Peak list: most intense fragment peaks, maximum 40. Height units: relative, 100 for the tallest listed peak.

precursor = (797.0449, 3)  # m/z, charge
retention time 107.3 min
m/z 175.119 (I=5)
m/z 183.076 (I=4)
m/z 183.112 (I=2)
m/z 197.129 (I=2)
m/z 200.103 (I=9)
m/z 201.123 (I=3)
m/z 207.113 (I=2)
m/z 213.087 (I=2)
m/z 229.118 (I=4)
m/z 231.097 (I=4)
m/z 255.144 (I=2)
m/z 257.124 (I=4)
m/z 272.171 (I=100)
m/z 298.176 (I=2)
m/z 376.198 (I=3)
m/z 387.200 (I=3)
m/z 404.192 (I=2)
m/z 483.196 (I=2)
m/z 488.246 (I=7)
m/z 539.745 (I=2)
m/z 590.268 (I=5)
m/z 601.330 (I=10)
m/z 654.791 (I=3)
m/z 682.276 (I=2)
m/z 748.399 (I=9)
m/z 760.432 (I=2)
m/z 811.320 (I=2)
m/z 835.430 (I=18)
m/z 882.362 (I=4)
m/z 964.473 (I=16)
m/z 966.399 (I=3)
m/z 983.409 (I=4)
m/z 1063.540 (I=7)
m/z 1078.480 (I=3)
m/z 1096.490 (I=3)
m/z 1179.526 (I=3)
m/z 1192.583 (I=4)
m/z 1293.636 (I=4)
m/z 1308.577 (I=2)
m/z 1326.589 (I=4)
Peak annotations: 175.119 = y(1), 272.171 = y(2), 387.200 = y(3), 488.246 = y(4), 601.330 = y(5), 748.399 = y(6), 835.430 = y(7), 964.473 = y(8), 1063.540 = y(9), 1192.583 = y(10), 1293.636 = y(11), 200.103 = b(2), 257.124 = b(3), 404.192 = b(4), 682.276 = b(6), 811.320 = b(7), 882.362 = b(8), 983.409 = b(9), 1096.490 = b(10), 1326.589 = b(12), 255.144 = y(2)-NH3, 183.076 = b(2)-NH3, 1078.480 = b(10)-H2O, 1179.526 = b(11)-H2O, 1308.577 = b(12)-H2O, 376.198 = a(4), 201.123 = int EV-CO, 213.087 = int DP, 229.118 = int EV, 231.097 = int TE
Proposed sequence: AQGFYDEATLTEVESFLTDPR, probability 0.99
Modified residues: none
Molecular formula: C106H157N25O38
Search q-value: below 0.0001
Neutral mass: 2388.113 Da
Order not fixed by the main ion series: A1-Q2, Y5-D6

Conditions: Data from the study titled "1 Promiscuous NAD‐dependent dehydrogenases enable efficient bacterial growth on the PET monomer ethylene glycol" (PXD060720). The sample was obtained from Paracoccus denitrificans SD1. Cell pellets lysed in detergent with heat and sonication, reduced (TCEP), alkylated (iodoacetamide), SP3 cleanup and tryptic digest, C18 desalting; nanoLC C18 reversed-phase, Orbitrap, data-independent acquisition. Proteolysis was carried out with trypsin. Fragmentation was carried out by HCD, with Orbitrap Exploris 480 as the instrument.